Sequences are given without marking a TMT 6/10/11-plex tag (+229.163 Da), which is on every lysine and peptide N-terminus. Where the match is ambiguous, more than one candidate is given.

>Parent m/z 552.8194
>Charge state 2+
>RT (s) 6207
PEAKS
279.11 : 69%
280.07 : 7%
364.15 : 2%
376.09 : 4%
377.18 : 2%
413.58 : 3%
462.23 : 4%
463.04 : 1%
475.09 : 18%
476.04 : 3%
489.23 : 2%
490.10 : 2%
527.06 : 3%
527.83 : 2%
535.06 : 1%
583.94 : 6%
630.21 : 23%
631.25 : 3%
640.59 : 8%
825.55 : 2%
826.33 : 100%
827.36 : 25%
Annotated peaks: 279.11 (y2), 475.09 (y4), 630.21 (b4), 826.33 (b6), 489.23 (a3), 476.04 (y4 iso1), 631.25 (b4 iso1), 827.36 (b6 iso1)
Rank 1: VGMIPVPY - 0.50
Observed mass: 1103.624 Da

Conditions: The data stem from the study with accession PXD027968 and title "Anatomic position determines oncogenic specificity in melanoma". Source organism: Homo sapiens. Cell lysis, anti-V5 immunoprecipitation on Protein G beads, on-bead trypsin/LysC digestion, TMT11-plex labelling, high-pH reversed-phase fractionation into 4 fractions; EASY-nLC 1200 with Orbitrap Fusion Lumos, MS3 SPS. Recorded for this sample: strain: WM3918; material: melanoma cells; genotype: CRKL overexpression; extract: anti-V5 immunoprecipitation; multiplexed groups: V5-tagged CRKL bait (6 replicates) and untagged CRKL control (5 replicates). Digestion: trypsin. Data were collected with CID fragmentation on Orbitrap Fusion Lumos. The fragment scans are low resolution (about ±0.5 m/z).